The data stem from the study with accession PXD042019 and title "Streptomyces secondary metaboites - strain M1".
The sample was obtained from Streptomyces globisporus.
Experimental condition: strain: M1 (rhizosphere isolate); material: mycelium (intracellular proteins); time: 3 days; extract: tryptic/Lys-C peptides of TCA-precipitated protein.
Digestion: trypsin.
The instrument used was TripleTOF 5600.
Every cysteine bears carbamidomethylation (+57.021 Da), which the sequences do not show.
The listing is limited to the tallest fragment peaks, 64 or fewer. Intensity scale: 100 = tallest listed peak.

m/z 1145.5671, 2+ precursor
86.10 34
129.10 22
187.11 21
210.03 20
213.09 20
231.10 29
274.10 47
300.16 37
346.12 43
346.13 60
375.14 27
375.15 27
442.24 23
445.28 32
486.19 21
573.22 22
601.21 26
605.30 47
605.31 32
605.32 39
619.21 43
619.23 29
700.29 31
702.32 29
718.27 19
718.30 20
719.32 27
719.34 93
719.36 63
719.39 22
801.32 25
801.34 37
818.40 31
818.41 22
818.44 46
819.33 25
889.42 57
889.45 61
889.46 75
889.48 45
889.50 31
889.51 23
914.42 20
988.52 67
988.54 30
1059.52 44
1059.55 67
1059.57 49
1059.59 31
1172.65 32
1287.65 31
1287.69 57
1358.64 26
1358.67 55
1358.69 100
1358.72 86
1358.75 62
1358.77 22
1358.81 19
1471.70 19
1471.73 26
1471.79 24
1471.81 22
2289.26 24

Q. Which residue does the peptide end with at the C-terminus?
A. Lysine [K].

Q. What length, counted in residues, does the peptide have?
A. The peptide has 22 residues.

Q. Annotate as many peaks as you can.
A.
- 86.10: immonium L/I
- 129.10: y1-H2O
- 274.10: b3
- 346.12: CGQ internal
- 375.15: b4
- 445.28: y4
- 486.19: b5-H2O
- 601.21: b6-H2O
- 605.31: y5
- 619.21: b6
- 700.29: b7-H2O
- 702.32: y6-NH3
- 718.30: b7
- 719.36: y6
- 801.32: b8-H2O
- 818.41: y7
- 819.33: b8
- 889.46: y8
- 914.42: b9-H2O
- 988.52: y9
- 1059.57: y10
- 1172.65: y11
- 1287.69: y12
- 1358.72: y13
- 1471.79: y14

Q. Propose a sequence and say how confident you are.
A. SGETEDVTIADLAVAVNCGQIK (99%)